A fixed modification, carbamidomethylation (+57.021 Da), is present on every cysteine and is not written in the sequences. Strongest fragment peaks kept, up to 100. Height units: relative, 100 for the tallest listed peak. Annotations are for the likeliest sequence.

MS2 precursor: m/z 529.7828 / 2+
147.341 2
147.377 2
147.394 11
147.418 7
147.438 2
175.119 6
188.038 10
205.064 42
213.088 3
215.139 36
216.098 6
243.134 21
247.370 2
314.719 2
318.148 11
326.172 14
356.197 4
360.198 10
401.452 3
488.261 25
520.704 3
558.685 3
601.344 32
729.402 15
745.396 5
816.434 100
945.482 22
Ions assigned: 175.119 = y1 +R, 360.198 = y3 +NA, 488.261 = y4 +Q, 601.344 = y5 +L, 729.402 = y6 +Q, 816.434 = y7 +S, 945.482 = y8 +E, 243.134 = b2 +LE, 215.139 = a2, 216.098 = int. SQ, 356.197 = int. LQN
Top hit: LESQLQNAR (prob. 99%)
Calculated monoisotopic mass: 1057.5516 Da
Precursor error: -0.5 ppm
Backbone bonds with an ion: 7 of 8
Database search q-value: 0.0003

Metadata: Organisms in this study: Spodoptera frugiperda and Trichoplusia ni. Conditions of this sample: strain: High Five; material: cells; extract: tryptic peptides, high pH reversed-phase prefractionated; method: MaxQuant Andromeda peak list, HCD FTMS. The proteins had been digested by trypsin. Peaks come from MaxQuant's processed lists, in which most multiply charged fragments are given as 1+.